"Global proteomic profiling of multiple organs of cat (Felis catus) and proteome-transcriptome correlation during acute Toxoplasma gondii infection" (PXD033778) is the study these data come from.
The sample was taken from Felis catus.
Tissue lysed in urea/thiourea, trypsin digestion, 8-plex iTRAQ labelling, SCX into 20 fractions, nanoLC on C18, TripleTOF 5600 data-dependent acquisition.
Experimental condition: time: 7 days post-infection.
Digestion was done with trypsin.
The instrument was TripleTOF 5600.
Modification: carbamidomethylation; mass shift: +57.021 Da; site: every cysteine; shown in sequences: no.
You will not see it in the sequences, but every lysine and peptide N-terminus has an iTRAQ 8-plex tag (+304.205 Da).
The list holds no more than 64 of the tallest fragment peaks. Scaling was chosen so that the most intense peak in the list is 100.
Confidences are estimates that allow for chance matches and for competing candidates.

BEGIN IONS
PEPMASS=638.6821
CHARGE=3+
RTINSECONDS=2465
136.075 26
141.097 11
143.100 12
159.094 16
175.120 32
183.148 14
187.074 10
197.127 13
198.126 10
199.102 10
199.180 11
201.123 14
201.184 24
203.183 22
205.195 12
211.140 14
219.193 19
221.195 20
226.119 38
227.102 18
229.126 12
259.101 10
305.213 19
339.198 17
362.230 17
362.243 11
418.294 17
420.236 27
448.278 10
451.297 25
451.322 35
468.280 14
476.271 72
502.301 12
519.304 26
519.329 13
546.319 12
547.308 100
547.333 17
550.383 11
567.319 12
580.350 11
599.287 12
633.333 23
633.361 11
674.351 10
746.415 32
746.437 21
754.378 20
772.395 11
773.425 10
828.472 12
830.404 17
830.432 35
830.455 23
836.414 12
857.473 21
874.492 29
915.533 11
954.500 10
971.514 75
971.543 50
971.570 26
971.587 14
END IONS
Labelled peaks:
| m/z | ion |
|---|---|
| 175.120 | y1 |
| 502.301 | y4 |
| 633.333 | y5 |
| 746.415 | y6 |
| 874.492 | y7 |
| 971.543 | y8 |
| 362.230 | b1 |
| 476.271 | b2 |
| 547.308 | b3 |
| 773.425 | b5 |
| 830.432 | b6 |
| 954.500 | y8-NH3 |
| 448.278 | a2 |
| 519.329 | a3 |
| 599.287 | int(PQLME) |
| 305.213 | tag ion |
Proposed sequence: GNAPEGLPQLMEVVR
Certainty: near certain, 99%
Could also be: none found
PTMs: only the fixed ones | Formula: C76[13C]7H140N23[15N]O25S | Monoisotopic mass: 1913.0347 Da | Intensity explained: 36% | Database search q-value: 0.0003 | Source protein: CCR4-NOT transcription complex subunit 1 (CNOT1, A0ABI7VZ54) | Position in protein: 1800-1814 | Taxon: Felis catus | Stretches of unproven order: P4-E5, E12-V14